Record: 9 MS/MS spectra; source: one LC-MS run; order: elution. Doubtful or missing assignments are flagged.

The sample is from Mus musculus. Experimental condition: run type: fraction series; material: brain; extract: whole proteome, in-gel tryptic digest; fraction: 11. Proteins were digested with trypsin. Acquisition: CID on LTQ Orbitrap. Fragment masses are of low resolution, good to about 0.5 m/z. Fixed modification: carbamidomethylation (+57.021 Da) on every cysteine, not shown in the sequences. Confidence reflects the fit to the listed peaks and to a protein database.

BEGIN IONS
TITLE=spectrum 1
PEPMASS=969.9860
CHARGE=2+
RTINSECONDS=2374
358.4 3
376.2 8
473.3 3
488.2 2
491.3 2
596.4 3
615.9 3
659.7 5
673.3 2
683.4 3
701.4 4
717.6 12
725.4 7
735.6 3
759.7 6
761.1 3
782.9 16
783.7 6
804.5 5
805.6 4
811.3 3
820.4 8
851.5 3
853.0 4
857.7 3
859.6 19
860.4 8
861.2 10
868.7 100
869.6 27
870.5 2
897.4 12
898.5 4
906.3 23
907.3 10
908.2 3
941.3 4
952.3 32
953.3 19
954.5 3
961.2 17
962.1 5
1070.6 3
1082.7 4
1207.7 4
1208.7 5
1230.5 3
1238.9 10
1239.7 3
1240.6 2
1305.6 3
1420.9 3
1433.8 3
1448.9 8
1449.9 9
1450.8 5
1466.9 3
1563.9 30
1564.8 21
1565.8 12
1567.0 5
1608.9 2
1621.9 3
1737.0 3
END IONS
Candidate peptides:
  AFLSSPEHVNRPIN(+0.98)GN(+0.98)GK (fairly confident, 95%)
PTMs: deamidation on N14 and deamidation on N16
Cleavages seen: 12 of 17
Fragment matches: 358.4 is y4-H2O, 376.2 is y4, 473.3 is y5-H2O, 491.3 is y5, 683.4 is y7-H2O, 701.4 is y7, 717.6 is y13^2+, 761.1 is y14^2+, 804.5 is y15^2+, 851.5 is b8-H2O, 857.7 is y8, 859.6 is b16-H2O^2+, 861.2 is y16^2+, 868.7 is b16^2+, 897.4 is b17^2+, 961.2 is precursor-H2O^2+, 1070.6 is y10, 1082.7 is b10, 1207.7 is y11, 1238.9 is b11, 1239.7 is b11 isotope, 1420.9 is a13, 1433.8 is y13, 1448.9 is b13, 1563.9 is b14, 1564.8 is b14 isotope

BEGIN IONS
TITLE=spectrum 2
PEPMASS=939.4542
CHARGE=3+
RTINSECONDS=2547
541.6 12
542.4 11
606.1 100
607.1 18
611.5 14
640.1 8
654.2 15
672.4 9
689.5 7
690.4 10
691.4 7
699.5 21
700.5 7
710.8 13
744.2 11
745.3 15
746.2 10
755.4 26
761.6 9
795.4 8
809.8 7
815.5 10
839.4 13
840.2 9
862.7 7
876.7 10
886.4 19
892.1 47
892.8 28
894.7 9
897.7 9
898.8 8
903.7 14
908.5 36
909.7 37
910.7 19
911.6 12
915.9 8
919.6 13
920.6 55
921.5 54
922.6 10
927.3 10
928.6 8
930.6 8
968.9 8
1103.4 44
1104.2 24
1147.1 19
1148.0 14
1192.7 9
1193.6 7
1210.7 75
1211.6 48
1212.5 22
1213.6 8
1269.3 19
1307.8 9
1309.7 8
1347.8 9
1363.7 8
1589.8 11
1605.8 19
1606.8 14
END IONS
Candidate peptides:
  AAHDESPGN(+0.98)NVVDISVPPTTDGQRPNK (leaning, 70%)
  AAHDESPGNN(+0.98)VVDISVPPTTDGQRPNK (doubtful, 25%)
The doubt is over which residue is modified.
Taxon: Mus musculus
Fragment matches, taking the likeliest candidate: 606.1 is y11^2+, 611.5 is b6, 654.2 is b13^2+, 699.5 is y6, 700.5 is y6 isotope, 755.4 is y14^2+, 862.7 is y16^2+, 892.1 is b18-H2O^2+ or y25^3+, 915.9 is y26^3+, 968.9 is y18^2+, 1103.4 is y21^2+, 1147.1 is y22^2+, 1192.7 is b12 or y11-H2O, 1210.7 is y11, 1211.6 is y11 isotope, 1269.3 is y24^2+, 1307.8 is b13, 1309.7 is y12

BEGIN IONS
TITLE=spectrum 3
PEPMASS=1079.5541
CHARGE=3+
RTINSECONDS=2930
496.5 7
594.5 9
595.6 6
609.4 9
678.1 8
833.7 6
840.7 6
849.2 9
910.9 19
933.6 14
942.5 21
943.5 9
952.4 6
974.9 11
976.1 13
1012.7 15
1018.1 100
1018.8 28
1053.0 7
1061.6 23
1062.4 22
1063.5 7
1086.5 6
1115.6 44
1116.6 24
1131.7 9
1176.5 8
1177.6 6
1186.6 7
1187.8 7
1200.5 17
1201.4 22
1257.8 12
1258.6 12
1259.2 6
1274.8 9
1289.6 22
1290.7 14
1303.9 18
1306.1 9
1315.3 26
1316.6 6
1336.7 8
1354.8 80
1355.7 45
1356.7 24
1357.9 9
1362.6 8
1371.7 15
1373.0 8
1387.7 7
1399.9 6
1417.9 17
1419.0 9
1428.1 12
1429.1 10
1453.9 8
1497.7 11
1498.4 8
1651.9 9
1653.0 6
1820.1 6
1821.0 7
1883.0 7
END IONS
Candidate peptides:
  ADPVLLNN(+0.98)HSNLKPAPTVPAAPSSPDATSEPK (tentative, 45%)
  ADPVLLN(+0.98)NHSNLKPAPTVPAAPSSPDATSEPK (tentative, 45%)
  ADPVLLNNHSN(+0.98)LKPAPTVPAAPSSPDATSEPK (doubtful, 5%)
The doubt is over which residue is modified.
Taxon: Mus musculus
Fragment matches, taking the likeliest candidate: 496.5 is b5, 609.4 is b6, 678.1 is y14^2+, 910.9 is y19^2+, 942.5 is b18^2+, 952.4 is y28^3+, 974.9 is y20^2+, 1061.6 is b21^2+, 1115.6 is y11, 1116.6 is y11 isotope, 1131.7 is y23^2+, 1176.5 is b11, 1177.6 is b11 isotope, 1186.6 is y12, 1200.5 is y24^2+, 1257.8 is y13 or y25^2+, 1289.6 is b12, 1290.7 is b12 isotope, 1336.7 is y14-H2O, 1354.8 is y14, 1355.7 is y14 isotope, 1371.7 is y27^2+, 1399.9 is b13-H2O, 1417.9 is b13, 1419.0 is b13 isotope, 1428.1 is y28^2+, 1453.9 is y15, 1497.7 is b30^2+ or b14-NH3, 1651.9 is y17, 1653.0 is y17 isotope, 1820.1 is y19, 1821.0 is y19 isotope, 1883.0 is b18

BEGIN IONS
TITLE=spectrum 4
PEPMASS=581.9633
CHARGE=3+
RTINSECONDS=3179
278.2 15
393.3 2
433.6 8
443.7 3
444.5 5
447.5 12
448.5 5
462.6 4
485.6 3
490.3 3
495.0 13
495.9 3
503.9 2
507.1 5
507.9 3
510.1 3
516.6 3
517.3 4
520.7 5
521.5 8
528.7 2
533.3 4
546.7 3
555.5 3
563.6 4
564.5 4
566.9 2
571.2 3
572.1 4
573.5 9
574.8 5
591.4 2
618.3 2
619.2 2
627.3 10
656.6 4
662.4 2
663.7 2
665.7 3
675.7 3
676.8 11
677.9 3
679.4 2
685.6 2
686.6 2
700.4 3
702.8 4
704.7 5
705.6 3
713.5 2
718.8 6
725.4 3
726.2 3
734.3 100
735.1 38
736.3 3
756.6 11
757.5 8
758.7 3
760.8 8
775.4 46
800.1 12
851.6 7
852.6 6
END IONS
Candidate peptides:
  FREWHHFLVVN(+0.98)MK (confident, 98%)
PTMs: deamidation on N11
Cleavages seen: 7 of 12
Taxon: Mus musculus
Fragment matches: 278.2 is y2, 393.3 is y3, 433.6 is b3, 447.5 is b6^2+, 495.0 is y8^2+, 573.5 is y5-H2O, 627.3 is b9^2+, 676.8 is b10^2+, 704.7 is y6, 705.6 is y6 isotope, 734.3 is b11^2+, 756.6 is b5, 851.6 is y7

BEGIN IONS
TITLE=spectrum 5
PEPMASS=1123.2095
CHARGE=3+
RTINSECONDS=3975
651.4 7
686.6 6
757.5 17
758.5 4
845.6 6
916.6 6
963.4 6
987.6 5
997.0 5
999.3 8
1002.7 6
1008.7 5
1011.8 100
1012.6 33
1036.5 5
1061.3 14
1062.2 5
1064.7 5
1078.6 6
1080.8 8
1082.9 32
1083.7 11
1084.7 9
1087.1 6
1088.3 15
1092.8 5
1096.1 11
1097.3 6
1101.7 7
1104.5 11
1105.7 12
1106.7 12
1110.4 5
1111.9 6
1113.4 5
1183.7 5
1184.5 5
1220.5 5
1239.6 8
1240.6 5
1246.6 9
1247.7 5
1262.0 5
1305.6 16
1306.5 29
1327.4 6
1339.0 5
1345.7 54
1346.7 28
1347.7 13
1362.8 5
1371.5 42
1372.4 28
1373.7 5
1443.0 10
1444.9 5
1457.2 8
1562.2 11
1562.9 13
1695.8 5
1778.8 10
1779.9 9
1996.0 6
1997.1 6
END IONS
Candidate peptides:
  IQDVGLMPM(+15.99)GGMVPGPVSAAAPASEAAEEEDVPK at M+1 (leaning, 75%)
  IQDVGLMPMGGM(+15.99)VPGPVSAAAPASEAAEEEDVPK at M+1 (doubtful, 10%)
The doubt is over which residue is modified.
Taxon: Mus musculus
Fragment matches, taking the likeliest candidate: 686.6 is y13^2+, 757.5 is b7, 758.5 is b7 isotope, 845.6 is y7, 916.6 is y8, 987.6 is y9, 1002.7 is y21-H2O^2+, 1011.8 is y21^2+, 1061.3 is y22^2+, 1082.9 is b23^2+, 1183.7 is y25^2+, 1246.6 is b12, 1247.7 is b12 isotope, 1262.0 is b27^2+, 1305.6 is y27^2+, 1345.7 is b13, 1346.7 is b13 isotope, 1371.5 is y28^2+ or y13, 1443.0 is y14 or b14, 1562.2 is b32^2+, 1695.8 is b17, 1996.0 is b21, 1997.1 is b21 isotope

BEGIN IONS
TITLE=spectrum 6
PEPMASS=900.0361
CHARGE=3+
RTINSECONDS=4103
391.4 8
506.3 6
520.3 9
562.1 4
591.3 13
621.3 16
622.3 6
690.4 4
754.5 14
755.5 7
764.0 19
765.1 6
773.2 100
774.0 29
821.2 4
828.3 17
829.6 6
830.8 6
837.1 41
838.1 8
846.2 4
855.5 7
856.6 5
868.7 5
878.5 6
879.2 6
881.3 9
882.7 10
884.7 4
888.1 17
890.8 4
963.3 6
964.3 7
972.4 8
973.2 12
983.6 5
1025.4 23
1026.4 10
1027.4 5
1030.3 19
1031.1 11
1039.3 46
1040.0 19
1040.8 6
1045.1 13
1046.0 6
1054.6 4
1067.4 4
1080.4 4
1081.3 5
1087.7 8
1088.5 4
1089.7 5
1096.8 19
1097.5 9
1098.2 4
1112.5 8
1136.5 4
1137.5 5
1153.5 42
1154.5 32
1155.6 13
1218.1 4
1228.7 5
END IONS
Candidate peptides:
  DFGWDPCFQPDGYEQTYAEM(+15.99)PK at M+1 (leaning, 75%)
  DFGWDPCFQ(+0.98)PDGYEQTYAEM(+15.99)PK (doubtful, 20%)
A deamidated peptide is hard to tell from a heavier isotope of the unmodified one.
Taxon: Mus musculus
Fragment matches, taking the likeliest candidate: 391.4 is y3, 506.3 is b4, 520.3 is y4, 591.3 is y5, 621.3 is b5, 622.3 is b5 isotope, 754.5 is y6, 755.5 is y6 isotope, 764.0 is y13-H2O^2+, 773.2 is y13^2+, 837.1 is y14^2+, 855.5 is y7, 856.6 is y7 isotope, 878.5 is b7, 972.4 is b16^2+, 983.6 is y8, 1025.4 is b8, 1026.4 is b8 isotope, 1039.3 is y17^2+, 1045.1 is b17-H2O^2+, 1087.7 is y18-H2O^2+, 1096.8 is y18^2+, 1112.5 is y9, 1136.5 is b9-NH3, 1153.5 is b9, 1154.5 is b9 isotope, 1218.1 is y20^2+

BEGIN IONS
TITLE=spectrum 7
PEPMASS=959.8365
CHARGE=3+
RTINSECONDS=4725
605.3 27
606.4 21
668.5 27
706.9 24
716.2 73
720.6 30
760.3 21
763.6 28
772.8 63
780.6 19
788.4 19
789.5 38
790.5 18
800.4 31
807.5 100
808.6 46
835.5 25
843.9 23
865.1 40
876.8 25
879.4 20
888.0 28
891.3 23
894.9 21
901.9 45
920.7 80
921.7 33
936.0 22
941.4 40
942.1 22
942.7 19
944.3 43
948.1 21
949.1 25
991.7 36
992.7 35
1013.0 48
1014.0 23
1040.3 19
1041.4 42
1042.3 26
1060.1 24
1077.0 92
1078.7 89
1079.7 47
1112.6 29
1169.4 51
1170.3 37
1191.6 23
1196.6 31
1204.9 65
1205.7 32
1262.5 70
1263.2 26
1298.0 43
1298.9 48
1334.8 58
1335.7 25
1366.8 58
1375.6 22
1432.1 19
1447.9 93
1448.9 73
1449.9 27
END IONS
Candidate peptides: unassigned

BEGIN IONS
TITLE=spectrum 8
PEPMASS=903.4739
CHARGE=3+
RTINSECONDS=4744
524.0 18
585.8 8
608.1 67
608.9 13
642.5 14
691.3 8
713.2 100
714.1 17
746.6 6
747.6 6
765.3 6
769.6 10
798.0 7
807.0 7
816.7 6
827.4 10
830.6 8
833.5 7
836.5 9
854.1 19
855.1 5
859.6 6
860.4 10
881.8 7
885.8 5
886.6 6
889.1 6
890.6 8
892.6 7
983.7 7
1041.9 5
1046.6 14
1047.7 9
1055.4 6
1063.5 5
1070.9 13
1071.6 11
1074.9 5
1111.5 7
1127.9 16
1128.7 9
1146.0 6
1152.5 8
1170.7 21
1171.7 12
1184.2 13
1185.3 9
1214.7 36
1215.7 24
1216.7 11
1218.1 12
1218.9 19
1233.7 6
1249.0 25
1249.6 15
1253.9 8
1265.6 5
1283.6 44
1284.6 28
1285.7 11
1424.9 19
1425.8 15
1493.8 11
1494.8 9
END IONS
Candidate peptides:
  TPVAEEEEEVGIPIPAPGFLQVTER at M+1 (fairly confident, 90%)
PTMs: none
Cleavages seen: 7 of 24
Taxon: Mus musculus
Fragment matches: 524.0 is y9^2+, 585.8 is b11^2+, 608.1 is y11^2+, 642.5 is b12^2+, 691.3 is b13^2+, 713.2 is y13^2+, 747.6 is b14^2+, 769.6 is y14^2+, 798.0 is y15^2+, 892.6 is y7, 1046.6 is y9, 1047.7 is y9 isotope, 1152.5 is b11-H2O or b22^2+, 1214.7 is y11, 1215.7 is y11 isotope, 1265.6 is b12-H2O, 1283.6 is b12, 1284.6 is b12 isotope, 1424.9 is y13, 1425.8 is y13 isotope, 1493.8 is b14, 1494.8 is b14 isotope

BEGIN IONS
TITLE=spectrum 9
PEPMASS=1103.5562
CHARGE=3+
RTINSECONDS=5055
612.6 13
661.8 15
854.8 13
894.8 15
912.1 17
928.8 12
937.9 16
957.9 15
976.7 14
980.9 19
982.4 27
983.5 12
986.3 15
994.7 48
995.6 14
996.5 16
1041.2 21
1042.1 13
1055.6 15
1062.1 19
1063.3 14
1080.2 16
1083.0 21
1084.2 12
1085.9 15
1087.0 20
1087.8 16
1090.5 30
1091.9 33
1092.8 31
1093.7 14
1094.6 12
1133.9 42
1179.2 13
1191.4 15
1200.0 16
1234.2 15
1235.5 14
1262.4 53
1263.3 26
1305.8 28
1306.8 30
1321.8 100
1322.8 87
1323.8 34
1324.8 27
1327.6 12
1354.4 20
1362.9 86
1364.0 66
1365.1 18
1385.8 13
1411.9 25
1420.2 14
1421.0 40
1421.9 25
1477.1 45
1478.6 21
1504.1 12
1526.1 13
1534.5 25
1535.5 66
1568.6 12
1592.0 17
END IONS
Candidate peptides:
  KLDLDNSGSLSVEEFMSLPELQQNPLVQR plus a sodium ion in place of a proton (+21.982 Da), site not determined (fairly confident, 90%)
Taxon: Mus musculus
Fragment matches: 612.6 is y5, 894.8 is b16^2+, 937.9 is b17^2+, 982.4 is y8, 983.5 is y8 isotope, 994.7 is b18^2+, 1090.5 is y18^2+, 1133.9 is y19^2+, 1262.4 is y22^2+, 1305.8 is y23^2+, 1321.8 is y11, 1322.8 is y11 isotope, 1362.9 is y24^2+, 1420.2 is y25^2+, 1477.1 is y26^2+, 1504.1 is b27^2+, 1534.5 is y27^2+